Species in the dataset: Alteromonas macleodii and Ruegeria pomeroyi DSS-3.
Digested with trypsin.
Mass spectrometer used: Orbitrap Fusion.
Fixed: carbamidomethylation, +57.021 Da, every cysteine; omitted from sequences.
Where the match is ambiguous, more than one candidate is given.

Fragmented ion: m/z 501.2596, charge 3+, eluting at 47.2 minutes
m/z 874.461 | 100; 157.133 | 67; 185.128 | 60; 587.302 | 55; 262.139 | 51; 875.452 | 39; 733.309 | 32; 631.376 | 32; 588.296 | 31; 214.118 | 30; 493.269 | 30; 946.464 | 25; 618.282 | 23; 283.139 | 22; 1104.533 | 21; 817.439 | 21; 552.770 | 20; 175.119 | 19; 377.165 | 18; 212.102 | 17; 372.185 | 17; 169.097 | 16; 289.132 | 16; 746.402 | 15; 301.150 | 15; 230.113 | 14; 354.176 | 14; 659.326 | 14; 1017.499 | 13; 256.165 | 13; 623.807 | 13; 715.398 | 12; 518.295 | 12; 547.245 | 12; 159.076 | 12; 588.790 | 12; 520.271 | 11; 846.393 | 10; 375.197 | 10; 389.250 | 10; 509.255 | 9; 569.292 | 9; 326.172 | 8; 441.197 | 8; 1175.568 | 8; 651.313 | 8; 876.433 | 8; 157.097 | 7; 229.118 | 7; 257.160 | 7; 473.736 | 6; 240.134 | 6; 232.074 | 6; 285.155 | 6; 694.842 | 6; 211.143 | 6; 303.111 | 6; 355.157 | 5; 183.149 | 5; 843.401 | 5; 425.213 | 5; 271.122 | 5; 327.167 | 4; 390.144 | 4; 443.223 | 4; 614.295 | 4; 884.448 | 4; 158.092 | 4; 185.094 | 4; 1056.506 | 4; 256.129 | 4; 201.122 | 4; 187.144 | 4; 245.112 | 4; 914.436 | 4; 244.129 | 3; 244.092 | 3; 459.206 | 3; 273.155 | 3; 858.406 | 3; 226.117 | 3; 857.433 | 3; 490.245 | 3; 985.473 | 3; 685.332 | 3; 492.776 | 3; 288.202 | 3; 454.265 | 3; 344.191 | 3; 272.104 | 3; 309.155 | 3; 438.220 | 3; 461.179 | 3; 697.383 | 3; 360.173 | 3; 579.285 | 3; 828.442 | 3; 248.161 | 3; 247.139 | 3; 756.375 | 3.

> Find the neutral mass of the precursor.
1500.757 Da; that is (m/z − 1.00728) times 3.

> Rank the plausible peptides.
LAAAASAACKPIDDK (prob. 99%)

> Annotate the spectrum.
157.133: a2+, 185.128: b2+, 587.302: y5+, 262.139: y2+, 214.118: internal AAA, 946.464: y8+, 1104.533: y10+, 552.770: y10++, 377.165: y3+, 212.102: internal AAS-H2O, 301.150: internal AAAS, 230.113: internal AAS, 659.326: y13++, 1017.499: y9+, 256.165: b3+, 623.807: y12++, 715.398: y6+, 509.255: y9++, 569.292: y5-H2O+, 326.172: internal PID, 441.197: internal PIDD, 1175.568: y11+, 473.736: y8++, 285.155: internal AAAA, 694.842: y14++, 303.111: internal AAC, 390.144: internal SAAC, 245.112: y2-NH3+, 244.129: y2-H2O+, 858.406: y7-NH3+, 490.245: y4+, 454.265: internal KPID, 438.220: y7++, 697.383: y6-H2O+, 579.285: y11-H2O++
Likely co-fragmented peptide: KGADIETLR [z=2] - 175.119: y1+, 257.160: b3+, 288.202: y2+, 372.185: b4+, 389.250: y3+, 518.295: y4+, 631.376: y5+, 746.402: y6+, 817.439: y7+, 828.442: b8+, 874.461: y8+